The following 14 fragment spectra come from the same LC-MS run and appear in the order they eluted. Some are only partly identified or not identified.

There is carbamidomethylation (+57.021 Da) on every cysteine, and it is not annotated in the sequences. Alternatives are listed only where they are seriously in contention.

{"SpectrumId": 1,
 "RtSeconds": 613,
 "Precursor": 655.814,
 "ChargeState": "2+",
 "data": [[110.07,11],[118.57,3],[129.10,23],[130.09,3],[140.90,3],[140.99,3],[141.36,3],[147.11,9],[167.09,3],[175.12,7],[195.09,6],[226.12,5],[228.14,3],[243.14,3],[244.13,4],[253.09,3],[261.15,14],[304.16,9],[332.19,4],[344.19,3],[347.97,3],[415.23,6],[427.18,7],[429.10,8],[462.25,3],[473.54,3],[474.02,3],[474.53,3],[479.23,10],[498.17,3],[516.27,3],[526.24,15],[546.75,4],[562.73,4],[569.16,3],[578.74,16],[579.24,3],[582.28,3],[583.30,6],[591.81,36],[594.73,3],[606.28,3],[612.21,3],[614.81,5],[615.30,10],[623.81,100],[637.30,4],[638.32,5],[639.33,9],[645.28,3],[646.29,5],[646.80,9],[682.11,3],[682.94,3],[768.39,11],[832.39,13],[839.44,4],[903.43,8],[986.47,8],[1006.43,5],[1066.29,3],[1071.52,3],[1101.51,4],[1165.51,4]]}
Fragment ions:
147.11	y1 +K
261.15	y2 +N
479.23	y4 +AM[Oxidation]
228.14	b2 +RA
832.39	b7
903.43	b8 +A
129.10	y1-H2O
130.09	y1-NH3
243.14	y2-H2O
244.13	y2-NH3
344.19	y3-CH4SO
415.23	y4-CH4SO
768.39	b7-CH4SO
986.47	b9-CH4SO
623.81	p-CH4SO++
646.80	p-H2O++
Leading candidate: RAQLM[Oxidation]TDAM[Oxidation]NK - 75%; or something unlisted - 25%

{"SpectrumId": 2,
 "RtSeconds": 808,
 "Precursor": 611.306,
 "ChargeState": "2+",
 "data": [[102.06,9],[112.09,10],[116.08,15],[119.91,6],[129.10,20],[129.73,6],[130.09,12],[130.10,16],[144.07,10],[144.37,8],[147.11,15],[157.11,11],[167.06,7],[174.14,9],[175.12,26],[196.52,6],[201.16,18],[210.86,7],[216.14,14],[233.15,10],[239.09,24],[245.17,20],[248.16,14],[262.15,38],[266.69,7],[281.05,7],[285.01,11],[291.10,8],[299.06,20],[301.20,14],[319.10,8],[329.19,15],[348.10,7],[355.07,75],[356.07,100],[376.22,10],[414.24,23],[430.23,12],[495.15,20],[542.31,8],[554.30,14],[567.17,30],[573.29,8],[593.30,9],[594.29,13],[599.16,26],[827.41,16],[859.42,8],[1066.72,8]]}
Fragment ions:
175.12	y1 +R
262.15	y2 +S
414.24	b3 +RKE
542.31	b4 +Q
157.11	y1-H2O
102.06	E immonium
112.09	R-NH3 immonium
Leading candidate: RKEQMEGTSR - 80%; or something unlisted - 20%

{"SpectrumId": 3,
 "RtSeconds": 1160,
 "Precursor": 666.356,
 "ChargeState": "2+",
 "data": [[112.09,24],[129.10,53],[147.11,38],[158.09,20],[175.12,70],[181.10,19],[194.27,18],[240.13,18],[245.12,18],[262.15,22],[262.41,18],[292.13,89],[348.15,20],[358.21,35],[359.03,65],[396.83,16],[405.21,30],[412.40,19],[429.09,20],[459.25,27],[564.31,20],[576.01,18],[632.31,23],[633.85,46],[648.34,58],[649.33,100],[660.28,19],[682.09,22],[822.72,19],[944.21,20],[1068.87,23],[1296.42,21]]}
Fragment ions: no assignments
Leading candidate: not identified

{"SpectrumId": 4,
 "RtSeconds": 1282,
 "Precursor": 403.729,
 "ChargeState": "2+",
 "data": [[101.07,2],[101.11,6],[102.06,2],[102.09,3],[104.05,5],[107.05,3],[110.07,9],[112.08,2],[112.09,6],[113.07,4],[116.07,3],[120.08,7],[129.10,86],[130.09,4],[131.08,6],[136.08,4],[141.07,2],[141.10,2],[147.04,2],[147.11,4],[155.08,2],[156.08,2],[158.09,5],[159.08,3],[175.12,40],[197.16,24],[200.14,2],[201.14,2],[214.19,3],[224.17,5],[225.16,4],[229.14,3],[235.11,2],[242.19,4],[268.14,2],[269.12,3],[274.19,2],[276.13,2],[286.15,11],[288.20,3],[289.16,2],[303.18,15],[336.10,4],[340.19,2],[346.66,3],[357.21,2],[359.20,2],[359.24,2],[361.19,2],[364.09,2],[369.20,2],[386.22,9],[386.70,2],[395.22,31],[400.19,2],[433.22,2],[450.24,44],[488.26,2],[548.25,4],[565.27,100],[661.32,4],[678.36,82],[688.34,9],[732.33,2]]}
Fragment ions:
175.12	y1 +R
303.18	y3 +GA
450.24	y4 +F
678.36	y6 +EV
357.21	b3 +KEV
158.09	y1-NH3
286.15	y3-NH3
433.22	y4-NH3
661.32	y6-NH3
340.19	b3-NH3
101.11	a1
395.22	p-NH3++
276.13	internal FGA
102.06	E immonium
112.09	R-NH3 immonium
120.08	F immonium
Leading candidate: KEVFGAR - 45%; or something unlisted - 55%

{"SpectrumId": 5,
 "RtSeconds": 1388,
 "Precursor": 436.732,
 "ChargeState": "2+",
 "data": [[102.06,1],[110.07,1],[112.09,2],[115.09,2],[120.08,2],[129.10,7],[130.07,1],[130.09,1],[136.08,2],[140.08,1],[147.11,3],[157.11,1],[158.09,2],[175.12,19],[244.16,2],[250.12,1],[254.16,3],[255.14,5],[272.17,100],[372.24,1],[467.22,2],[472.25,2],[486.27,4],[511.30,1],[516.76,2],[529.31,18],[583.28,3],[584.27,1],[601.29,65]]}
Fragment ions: no assignments
Leading candidate: unidentified

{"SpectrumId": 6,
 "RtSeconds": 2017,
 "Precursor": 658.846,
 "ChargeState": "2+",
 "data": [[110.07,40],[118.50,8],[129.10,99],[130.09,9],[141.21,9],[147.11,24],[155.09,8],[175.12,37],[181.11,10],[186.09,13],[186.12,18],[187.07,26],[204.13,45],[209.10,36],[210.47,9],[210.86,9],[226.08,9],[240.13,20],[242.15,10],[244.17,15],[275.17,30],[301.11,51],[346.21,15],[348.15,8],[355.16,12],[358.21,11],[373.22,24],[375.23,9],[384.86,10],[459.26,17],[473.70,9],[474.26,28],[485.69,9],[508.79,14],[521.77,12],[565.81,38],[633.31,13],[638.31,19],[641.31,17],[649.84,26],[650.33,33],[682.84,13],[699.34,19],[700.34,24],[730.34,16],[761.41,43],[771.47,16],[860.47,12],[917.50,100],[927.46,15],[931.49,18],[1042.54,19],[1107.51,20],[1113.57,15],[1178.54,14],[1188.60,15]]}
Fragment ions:
175.12	y1 +R
375.23	y3 +LS
633.31	y5 +EE
761.41	y6 +K
860.47	y7 +V
917.50	y8 +G
459.26	y8++
508.79	y9++ +V
565.81	y10++ +N
187.07	b2 +GE
301.11	b3 +N
358.21	y3-NH3
1113.57	y10-NH3
649.84	p-H2O++
650.33	p-NH3++
Leading candidate: GENVGVKEELSR - 98%
Formula: C54H93N17O21
Matched intensity: 36%
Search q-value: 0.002
From protein: Ubiquitin-conjugating enzyme E2C-binding protein (AXG93_3036s1390, A0A176W8R7)

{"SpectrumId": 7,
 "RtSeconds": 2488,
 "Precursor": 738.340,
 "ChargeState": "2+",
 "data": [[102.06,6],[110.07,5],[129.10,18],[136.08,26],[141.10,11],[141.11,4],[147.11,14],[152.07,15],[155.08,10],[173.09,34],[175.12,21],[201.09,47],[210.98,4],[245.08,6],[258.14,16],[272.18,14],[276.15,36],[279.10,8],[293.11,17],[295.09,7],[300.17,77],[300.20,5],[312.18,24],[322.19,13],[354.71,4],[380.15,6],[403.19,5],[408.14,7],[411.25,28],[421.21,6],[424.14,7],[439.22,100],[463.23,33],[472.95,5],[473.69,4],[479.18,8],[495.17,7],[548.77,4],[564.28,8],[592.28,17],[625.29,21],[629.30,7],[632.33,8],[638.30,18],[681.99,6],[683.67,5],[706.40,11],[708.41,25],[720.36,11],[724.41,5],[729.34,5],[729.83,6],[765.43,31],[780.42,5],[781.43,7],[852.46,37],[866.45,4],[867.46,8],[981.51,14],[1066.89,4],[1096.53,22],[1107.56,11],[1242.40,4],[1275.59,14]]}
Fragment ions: no assignments
Leading candidate: unidentified

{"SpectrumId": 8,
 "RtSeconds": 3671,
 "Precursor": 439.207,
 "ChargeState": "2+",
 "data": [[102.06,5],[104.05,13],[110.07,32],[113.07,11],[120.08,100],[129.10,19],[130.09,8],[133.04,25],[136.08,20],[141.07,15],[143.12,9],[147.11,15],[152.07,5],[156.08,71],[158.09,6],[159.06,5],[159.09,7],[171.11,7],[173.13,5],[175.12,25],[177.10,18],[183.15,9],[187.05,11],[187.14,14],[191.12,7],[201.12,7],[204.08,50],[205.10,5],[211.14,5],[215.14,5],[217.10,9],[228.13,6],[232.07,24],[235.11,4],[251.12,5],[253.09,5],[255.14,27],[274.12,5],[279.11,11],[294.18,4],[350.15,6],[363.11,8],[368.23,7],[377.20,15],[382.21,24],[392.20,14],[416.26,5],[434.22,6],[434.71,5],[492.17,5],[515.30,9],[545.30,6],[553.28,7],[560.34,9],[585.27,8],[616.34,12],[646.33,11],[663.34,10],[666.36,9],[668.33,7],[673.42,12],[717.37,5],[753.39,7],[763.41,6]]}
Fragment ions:
147.11	y1 +K
646.33	y5
717.37	y6 +A
232.07	b2 +CA
129.10	y1-H2O
130.09	y1-NH3
133.04	a1
204.08	a2
102.06	E immonium
Leading candidate: CAQLEEK - 30%; or something unlisted - 70%

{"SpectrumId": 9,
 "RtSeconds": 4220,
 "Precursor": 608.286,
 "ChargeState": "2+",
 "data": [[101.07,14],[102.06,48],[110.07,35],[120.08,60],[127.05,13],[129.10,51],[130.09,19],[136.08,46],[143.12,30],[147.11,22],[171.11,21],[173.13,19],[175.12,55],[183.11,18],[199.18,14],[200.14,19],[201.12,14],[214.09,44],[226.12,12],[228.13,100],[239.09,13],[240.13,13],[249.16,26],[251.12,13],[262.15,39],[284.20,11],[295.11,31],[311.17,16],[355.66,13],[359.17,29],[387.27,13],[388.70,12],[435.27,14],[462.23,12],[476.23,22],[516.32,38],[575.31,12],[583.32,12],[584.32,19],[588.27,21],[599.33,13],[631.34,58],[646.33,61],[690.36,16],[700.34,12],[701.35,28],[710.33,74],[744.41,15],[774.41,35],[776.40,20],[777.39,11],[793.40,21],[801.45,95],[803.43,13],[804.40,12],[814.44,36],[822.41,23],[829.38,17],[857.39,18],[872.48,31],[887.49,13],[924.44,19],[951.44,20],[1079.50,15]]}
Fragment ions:
175.12	y1 +R
710.33	y6
355.66	y6++
857.39	y7 +F
228.13	b2 +LN
359.17	b3 +M
646.33	y6-CH4SO
793.40	y7-CH4SO
924.44	y8-CH4SO
200.14	a2
120.08	F immonium
136.08	Y immonium
Leading candidate: LNMFPGYM[Oxidation]AR - 50%; or something unlisted - 50%
Apparently also in the isolation window: LLHAEGSNEAGLDEVLR/3 at m/z 608.31, with y3 387.27, b4 435.27, y4 516.32, y5 631.34, y7 801.45, b8 822.41, y8 872.48

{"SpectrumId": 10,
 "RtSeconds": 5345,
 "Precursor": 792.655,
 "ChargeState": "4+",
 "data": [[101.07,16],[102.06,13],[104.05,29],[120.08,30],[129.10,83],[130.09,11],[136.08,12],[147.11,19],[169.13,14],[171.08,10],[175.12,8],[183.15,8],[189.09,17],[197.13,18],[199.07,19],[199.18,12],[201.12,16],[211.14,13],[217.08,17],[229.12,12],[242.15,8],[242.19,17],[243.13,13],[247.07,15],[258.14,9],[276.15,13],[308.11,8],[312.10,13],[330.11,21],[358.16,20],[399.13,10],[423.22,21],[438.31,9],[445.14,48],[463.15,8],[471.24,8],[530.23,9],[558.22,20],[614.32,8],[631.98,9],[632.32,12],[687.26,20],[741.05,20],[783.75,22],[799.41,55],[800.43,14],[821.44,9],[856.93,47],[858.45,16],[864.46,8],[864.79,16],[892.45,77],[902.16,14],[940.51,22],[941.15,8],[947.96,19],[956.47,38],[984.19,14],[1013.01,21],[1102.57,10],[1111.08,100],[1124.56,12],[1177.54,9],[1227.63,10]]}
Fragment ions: no assignments
Leading candidate: unidentified

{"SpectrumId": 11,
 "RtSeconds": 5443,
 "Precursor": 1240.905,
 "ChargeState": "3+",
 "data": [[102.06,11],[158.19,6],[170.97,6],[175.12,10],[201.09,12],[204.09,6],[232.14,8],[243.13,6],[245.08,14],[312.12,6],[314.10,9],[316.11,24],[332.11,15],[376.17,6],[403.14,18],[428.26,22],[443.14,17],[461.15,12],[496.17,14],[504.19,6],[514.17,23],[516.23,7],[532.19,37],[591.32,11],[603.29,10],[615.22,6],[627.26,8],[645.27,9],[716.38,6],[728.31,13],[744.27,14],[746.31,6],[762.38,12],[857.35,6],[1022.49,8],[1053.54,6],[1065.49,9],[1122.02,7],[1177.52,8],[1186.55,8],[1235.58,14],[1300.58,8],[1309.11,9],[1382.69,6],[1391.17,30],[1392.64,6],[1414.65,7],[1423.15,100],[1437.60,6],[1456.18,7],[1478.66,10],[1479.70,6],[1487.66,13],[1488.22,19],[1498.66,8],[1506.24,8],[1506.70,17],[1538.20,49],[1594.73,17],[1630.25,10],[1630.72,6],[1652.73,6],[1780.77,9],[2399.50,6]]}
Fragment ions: no assignments
Leading candidate: unknown

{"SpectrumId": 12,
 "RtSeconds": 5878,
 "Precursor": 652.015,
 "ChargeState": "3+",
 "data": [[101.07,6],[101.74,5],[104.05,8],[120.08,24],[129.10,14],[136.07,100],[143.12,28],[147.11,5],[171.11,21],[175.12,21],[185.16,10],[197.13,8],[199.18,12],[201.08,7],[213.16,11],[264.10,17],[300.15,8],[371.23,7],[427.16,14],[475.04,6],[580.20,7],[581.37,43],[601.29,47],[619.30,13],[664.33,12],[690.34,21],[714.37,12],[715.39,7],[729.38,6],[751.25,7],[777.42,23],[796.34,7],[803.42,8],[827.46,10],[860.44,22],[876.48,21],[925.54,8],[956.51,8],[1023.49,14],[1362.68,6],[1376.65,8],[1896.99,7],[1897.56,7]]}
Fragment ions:
175.12	y1 +R
619.30	y5
690.34	y6 +A
803.42	y7 +L
860.44	y8 +G
1023.49	y9 +Y
171.11	b2 +AV
601.29	b6-NH3
143.12	a2
185.16	internal VL-CO
201.08	internal AE
213.16	internal VL
136.07	Y immonium
Leading candidate: AVYNLGTVLYGLAEDTVR - 90%
Formula: C88H140N22O28
Matched intensity: 49%
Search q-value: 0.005

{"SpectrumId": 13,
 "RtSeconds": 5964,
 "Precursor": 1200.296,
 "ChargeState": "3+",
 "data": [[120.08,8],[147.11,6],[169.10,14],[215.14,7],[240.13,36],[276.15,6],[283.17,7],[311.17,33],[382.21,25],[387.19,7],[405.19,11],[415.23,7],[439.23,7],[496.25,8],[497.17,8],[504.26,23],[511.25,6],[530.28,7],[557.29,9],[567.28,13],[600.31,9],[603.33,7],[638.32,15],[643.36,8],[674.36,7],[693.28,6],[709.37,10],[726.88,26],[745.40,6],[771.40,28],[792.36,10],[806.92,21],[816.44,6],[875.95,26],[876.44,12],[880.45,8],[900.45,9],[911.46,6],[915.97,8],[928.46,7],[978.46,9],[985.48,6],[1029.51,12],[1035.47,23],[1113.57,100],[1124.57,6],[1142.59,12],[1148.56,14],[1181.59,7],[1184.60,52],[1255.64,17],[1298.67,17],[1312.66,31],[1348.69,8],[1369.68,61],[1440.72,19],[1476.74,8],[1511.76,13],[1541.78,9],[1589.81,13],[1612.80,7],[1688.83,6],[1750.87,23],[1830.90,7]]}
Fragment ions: no assignments
Leading candidate: not identified

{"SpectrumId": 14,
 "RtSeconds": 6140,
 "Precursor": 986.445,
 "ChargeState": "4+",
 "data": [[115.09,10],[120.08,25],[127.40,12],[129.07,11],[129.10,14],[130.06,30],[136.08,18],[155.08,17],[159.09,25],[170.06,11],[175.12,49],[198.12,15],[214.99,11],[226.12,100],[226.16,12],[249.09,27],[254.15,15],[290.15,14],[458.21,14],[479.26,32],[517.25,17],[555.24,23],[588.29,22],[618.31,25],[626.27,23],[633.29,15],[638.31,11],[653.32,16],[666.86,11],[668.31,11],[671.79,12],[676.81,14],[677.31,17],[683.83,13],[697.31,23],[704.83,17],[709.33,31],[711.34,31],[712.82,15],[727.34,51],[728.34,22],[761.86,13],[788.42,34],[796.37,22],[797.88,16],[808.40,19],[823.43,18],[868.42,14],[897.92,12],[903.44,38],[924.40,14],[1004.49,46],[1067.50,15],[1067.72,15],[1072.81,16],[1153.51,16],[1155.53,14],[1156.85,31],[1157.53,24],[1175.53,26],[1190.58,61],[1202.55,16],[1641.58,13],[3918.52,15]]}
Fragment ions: no assignments
Leading candidate: no confident match

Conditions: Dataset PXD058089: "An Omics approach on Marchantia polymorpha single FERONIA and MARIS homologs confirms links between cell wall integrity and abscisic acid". The specimen is from Marchantia polymorpha. The sample: run type: fraction series; material: thallus with rhizoids; pooled conditions: Tak-1, Tak-2, Mpfer-1, Mpmri-1; extract: strong cation exchange fractionation; fraction: SCX fraction 8. Proteolytic enzyme: trypsin. Peptides were fragmented with HCD and the spectra were recorded on Q Exactive Plus.